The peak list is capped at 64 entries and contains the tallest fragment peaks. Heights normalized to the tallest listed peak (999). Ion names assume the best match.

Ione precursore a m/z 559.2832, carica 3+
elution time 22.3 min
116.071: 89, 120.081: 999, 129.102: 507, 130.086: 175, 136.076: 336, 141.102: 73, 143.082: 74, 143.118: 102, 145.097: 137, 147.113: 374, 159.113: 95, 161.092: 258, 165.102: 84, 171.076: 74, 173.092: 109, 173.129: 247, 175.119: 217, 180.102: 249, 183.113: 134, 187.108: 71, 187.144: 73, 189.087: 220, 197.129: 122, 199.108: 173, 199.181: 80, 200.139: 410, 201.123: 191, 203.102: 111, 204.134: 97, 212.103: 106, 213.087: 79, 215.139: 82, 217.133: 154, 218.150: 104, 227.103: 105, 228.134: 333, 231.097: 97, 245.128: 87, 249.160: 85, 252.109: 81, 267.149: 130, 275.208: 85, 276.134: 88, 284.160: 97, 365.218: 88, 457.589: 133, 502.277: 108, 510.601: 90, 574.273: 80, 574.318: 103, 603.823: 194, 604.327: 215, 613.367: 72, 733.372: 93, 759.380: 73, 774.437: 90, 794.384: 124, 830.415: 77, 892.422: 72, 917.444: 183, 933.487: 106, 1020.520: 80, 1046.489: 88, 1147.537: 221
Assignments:
y1	147.113
y2	218.150
y3	365.218
y3 2+	183.113
y4	502.277
y7	830.415
y9	1046.489
y10	1147.537
y10 2+	574.273
b2	189.087
b7	759.380
y1-H2O	129.102
y1-NH3	130.086
y2-H2O	200.139
y2-NH3	201.123
b2-H2O	171.076
b3-H2O	284.160
a2	161.092
imm. F	120.081
Possible identities:
1. TSINITESAQEHFAK (near certain)
Mods: none; Monoisotopic mass: 1674.8213 Da; Matched intensity: 43%; Cleavages seen: 9 of 14; Protein: Fe/S biogenesis protein NfuA (nfuA, B6ENV8); Protein positions: 2-16; Precursor neutral mass: 1674.828 Da

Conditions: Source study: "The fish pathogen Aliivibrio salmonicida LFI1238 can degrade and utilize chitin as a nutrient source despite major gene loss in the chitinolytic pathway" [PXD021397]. Source organism: Aliivibrio salmonicida LFI1238. The protein sample was treated with trypsin for digestion. Note that the data were acquired on Q Exactive with HCD fragmentation.